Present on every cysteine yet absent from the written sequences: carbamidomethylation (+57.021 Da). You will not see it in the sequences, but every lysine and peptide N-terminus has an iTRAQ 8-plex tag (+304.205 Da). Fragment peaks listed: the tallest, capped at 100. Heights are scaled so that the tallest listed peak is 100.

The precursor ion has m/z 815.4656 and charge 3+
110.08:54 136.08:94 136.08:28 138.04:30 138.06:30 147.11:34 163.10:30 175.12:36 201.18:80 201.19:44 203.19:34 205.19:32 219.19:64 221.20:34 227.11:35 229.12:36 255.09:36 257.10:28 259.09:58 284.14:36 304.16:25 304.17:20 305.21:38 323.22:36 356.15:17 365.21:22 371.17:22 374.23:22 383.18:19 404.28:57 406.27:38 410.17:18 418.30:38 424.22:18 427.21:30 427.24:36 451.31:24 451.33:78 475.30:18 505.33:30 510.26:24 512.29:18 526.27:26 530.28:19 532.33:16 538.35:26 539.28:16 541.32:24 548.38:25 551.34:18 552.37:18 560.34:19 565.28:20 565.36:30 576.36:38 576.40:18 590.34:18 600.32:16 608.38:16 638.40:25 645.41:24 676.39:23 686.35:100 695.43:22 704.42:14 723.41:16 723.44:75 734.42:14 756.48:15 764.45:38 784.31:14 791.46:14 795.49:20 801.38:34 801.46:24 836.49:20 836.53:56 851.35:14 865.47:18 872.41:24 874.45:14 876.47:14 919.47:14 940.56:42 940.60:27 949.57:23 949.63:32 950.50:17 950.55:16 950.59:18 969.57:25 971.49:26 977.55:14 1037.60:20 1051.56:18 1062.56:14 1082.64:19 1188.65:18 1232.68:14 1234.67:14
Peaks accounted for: 175.12 y1 +R, 304.16 y2 +E, 686.35 y6, 406.27 b1 +T, 505.33 b2 +V, 576.36 b3 +A, 723.44 b4 +F, 836.53 b5 +L, 427.21 y8-H2O(2+), 1051.56 y10-H2O, 526.27 y10-H2O(2+), 548.38 a3, 305.21 cleaved tag
Hits: {"TVAFLLPSIEVVANSPPTER": "fairly high"}
PTMs: only the fixed ones
Molecular formula: C104[13C]7H182N27[15N]O33
Theoretical neutral mass: 2443.3629 Da
Explained intensity: 19%
Bonds covered: 8 of 19
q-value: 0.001
Observed mass: 2443.375 Da
Residues whose order the peaks leave open: L6-N14, S15-T18

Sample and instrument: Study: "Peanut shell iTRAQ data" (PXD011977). organism=Arachis hypogaea. The proteins had been digested by trypsin. Run on TripleTOF 5600.